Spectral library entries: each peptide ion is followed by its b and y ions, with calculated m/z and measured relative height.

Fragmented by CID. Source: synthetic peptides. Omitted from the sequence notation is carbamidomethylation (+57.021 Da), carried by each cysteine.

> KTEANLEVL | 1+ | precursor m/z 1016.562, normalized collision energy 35
430.230 20 b4
544.273 20 b5
657.357 130 b6
658.377 50 y6
786.399 340 b7
787.420 30 y7
885.468 999 b8
888.467 20 y8

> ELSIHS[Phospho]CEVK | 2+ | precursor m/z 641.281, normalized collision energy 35
243.134 50 b2
246.181 440 y2
330.166 70 b3
374.157 30 b6 2+
375.224 50 y3
420.160 260 y6 2+
443.250 40 b4
454.173 20 b7 2+
476.702 170 y7 2+
518.694 40 b8 2+
520.218 999 y8 2+
535.254 240 y4
568.228 100 b9 2+
576.760 390 y9 2+
580.309 230 b5
702.253 480 y5
747.307 40 b6
839.312 350 y6
907.338 10 b7
952.396 70 y7
1036.380 180 b8
1039.428 140 y8
1135.449 200 b9

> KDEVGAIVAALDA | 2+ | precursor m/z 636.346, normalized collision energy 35
205.082 150 y2
244.129 20 b2
300.653 100 b6 2+
318.166 190 y3
357.195 20 b7 2+
373.172 40 b3
389.203 160 y4
406.729 10 b8 2+
442.248 130 b9 2+
460.240 360 y5
472.240 200 b4
477.766 440 b10 2+
529.262 50 b5
534.308 450 b11 2+
559.309 579 y6
591.822 999 b12 2+
600.299 430 b6
672.393 230 y7
713.383 829 b7
743.430 30 y8
800.451 120 y9
812.451 829 b8
883.488 500 b9
899.520 50 y10
954.525 779 b10
1028.562 20 y11
1067.609 579 b11